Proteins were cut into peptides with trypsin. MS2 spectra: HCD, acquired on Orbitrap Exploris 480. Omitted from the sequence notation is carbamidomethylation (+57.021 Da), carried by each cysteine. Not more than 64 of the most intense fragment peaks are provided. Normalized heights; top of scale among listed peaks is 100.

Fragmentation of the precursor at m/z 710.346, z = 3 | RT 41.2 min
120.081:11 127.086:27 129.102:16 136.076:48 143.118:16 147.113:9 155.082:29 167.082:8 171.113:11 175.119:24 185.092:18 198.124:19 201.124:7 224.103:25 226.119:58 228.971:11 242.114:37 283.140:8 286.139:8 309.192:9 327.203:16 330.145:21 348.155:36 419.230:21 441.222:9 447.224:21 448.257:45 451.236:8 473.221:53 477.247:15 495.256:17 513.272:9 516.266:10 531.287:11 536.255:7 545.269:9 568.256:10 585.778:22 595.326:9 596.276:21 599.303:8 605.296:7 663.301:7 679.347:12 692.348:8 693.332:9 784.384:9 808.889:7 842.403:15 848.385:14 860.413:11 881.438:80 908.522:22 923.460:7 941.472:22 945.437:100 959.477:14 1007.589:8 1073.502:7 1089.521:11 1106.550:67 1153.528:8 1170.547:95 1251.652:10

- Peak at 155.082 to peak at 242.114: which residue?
  The residue matching the gap of 87.032 is serine (S), residue mass 87.032.

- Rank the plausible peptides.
  1. GPSLGTPSYVPQPGQM[+15.9949]GFHR	0.99

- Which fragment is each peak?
  120.081: Imm-F | 127.086: a2 | 136.076: Imm-Y | 143.118: int. LG-CO | 155.082: b2 | 167.082: int. PS-H2O | 171.113: int. LG | 175.119: y1 | 185.092: int. PS | 198.124: int. PQ-CO | 201.124: int. SL | 224.103: b3-H2O | 226.119: int. PQ | 242.114: b3 | 283.140: int. QPG | 286.139: int. TPS | 330.145: int. PSY-H2O | 348.155: int. PSY | 441.222: y8-CH4SO^2 | 447.224: int. PSYV | 473.221: y8^2 | 495.256: b6-H2O | 513.272: b6 | 516.266: y4 | 585.778: y10^2 | 599.303: y5-CH4SO | 663.301: y5 | 679.347: b8-H2O | 784.384: y7-CH4SO | 808.889: y14^2 | 842.403: b9-H2O | 848.385: y7 | 860.413: b9 | 881.438: y8-CH4SO | 941.472: b10-H2O | 945.437: y8 | 959.477: b10 | 1073.502: y9 | 1106.550: y10-CH4SO | 1153.528: y10-NH3 | 1170.547: y10